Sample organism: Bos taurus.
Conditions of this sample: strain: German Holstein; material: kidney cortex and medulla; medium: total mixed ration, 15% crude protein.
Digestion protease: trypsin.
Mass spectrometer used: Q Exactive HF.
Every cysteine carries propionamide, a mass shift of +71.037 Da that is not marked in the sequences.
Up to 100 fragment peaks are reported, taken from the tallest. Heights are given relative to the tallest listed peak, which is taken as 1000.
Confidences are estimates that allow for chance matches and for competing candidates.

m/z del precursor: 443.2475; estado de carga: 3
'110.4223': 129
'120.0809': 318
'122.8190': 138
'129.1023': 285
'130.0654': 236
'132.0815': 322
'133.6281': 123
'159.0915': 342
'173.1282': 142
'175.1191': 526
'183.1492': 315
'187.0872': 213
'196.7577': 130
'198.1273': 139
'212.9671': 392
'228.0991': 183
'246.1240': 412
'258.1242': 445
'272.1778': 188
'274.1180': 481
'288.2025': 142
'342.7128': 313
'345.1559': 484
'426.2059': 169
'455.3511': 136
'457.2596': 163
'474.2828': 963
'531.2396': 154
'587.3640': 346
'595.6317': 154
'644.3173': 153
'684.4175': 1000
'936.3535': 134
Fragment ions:
175.1191  y1
288.2025  y2
474.2828  y3
587.3640  y4
684.4175  y5
342.7128  y5 2+
274.1180  b2
345.1559  b3
531.2396  b4
644.3173  b5
457.2596  y3-NH3
246.1240  a2
258.1242  WA internal
159.0915  immonium W
Ranked matches:
* SWAWLPLWLR - 99%
PTMs: none | Molecular formula: C68H94N16O12 | Calculated mass: 1326.7237 Da | Bonds covered: 8 of 9 | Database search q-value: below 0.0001 | Observed mass: 1326.721 Da